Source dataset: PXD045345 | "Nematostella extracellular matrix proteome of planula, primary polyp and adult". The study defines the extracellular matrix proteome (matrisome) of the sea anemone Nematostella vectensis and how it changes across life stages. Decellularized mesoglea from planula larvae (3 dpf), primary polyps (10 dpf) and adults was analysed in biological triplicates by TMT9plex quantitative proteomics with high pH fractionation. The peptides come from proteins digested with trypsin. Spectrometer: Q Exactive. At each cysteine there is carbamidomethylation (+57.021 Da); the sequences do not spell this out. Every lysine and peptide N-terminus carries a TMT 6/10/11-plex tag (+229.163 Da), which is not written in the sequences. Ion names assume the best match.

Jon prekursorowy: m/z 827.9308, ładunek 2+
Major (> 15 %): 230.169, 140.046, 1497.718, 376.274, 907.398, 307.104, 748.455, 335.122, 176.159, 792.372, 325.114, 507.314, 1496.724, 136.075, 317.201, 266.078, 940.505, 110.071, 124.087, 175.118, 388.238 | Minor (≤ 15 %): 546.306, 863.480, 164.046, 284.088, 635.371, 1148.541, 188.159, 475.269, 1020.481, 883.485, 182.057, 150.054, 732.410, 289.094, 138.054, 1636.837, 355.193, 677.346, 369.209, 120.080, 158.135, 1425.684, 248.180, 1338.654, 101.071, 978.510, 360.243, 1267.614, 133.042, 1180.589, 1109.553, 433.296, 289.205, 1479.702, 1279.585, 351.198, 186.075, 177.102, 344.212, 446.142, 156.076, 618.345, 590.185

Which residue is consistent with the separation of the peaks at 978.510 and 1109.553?
The gap equals 131.043 and corresponds to methionine (M), which has a residue mass of 131.040.

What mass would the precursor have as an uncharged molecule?
Neutral mass = 2 × (m/z − 1.00728) = 1653.847 Da.

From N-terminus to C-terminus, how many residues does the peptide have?
Residue count: 11.

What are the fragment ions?
376.27,y1 +K
507.31,y2 +M
635.37,y3 +Q
748.46,y4 +L
863.48,y5 +D
978.51,y6 +D
1109.55,y7 +M
1180.59,y8 +A
1267.61,y9 +S
1338.65,y10 +A
317.20,b1 +S
388.24,b2 +A
475.27,b3 +S
546.31,b4 +A
677.35,b5 +M
792.37,b6 +D
907.40,b7 +D
1020.48,b8 +L
1148.54,b9 +Q
1279.59,b10 +M
618.35,y3-NH3
289.21,a1
360.24,a2
101.07,imm Q
230.17,intact tag

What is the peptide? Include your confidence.
SASAMDDLQMK - 99%

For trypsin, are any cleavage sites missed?
Zero missed sites.

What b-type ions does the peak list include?
b1, b2, b3, b4, b5, b6, b7, b8, b9 and b10.